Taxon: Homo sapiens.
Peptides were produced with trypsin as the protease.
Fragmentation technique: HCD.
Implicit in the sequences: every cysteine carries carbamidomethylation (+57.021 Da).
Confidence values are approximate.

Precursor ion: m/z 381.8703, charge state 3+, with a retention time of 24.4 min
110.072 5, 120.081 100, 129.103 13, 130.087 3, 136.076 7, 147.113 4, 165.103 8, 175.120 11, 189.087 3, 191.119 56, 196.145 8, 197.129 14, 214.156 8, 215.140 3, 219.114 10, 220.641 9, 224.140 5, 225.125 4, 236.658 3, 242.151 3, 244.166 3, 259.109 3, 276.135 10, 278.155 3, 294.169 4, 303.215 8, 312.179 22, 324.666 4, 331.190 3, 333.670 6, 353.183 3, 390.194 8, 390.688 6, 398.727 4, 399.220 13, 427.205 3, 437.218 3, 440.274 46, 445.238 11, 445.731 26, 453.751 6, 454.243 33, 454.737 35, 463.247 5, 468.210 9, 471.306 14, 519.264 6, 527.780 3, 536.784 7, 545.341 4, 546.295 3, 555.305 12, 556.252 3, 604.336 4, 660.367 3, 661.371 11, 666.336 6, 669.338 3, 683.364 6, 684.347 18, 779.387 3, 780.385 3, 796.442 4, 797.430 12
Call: AFQLQ(deam)DHRK
Certainty: probable, 95%
Elemental formula: C50H78N16O15 | Theoretical neutral mass: 1142.5833 Da | Precursor mass error: +5.1 ppm | Intensity explained: 63% | Backbone bonds with an ion: 8 of 8 | Source protein: Serine/threonine-protein phosphatase with EF-hands 1 (PPEF1, O14829) | Position in protein: 491-499 | Neutral mass: 1142.589 Da
Interpreted peaks:
110.072 5 imm. H, 120.081 100 imm. F, 129.103 13 y1-H2O+, 130.087 3 y1-NH3+, 136.076 7 unassigned, 147.113 4 y1+, 165.103 8 unassigned, 175.120 11 unassigned, 189.087 3 unassigned, 191.119 56 a2+, 196.145 8 unassigned, 197.129 14 unassigned, 214.156 8 int(QL-CO), 215.140 3 unassigned, 219.114 10 b2+, 220.641 9 y3++, 224.140 5 unassigned, 225.125 4 unassigned, 236.658 3 unassigned, 242.151 3 int(QL), 244.166 3 unassigned, 259.109 3 unassigned, 276.135 10 int(FQ), 278.155 3 y4++, 294.169 4 int(HR), 303.215 8 y2+, 312.179 22 unassigned, 324.666 4 unassigned, 331.190 3 unassigned, 333.670 6 y5-H2O++, 353.183 3 unassigned, 390.194 8 unassigned, 390.688 6 unassigned, 398.727 4 unassigned, 399.220 13 y6++, 427.205 3 unassigned, 437.218 3 unassigned, 440.274 46 y3+, 445.238 11 unassigned, 445.731 26 unassigned, 453.751 6 unassigned, 454.243 33 y7-H2O++, 454.737 35 y7-NH3++, 463.247 5 y7++, 468.210 9 unassigned, 471.306 14 unassigned, 519.264 6 unassigned, 527.780 3 y8-H2O++, 536.784 7 y8++, 545.341 4 unassigned, 546.295 3 unassigned, 555.305 12 y4+, 556.252 3 unassigned, 604.336 4 unassigned, 660.367 3 unassigned, 661.371 11 unassigned, 666.336 6 y5-H2O+, 669.338 3 unassigned, 683.364 6 unassigned, 684.347 18 y5+, 779.387 3 unassigned, 780.385 3 unassigned, 796.442 4 unassigned, 797.430 12 y6+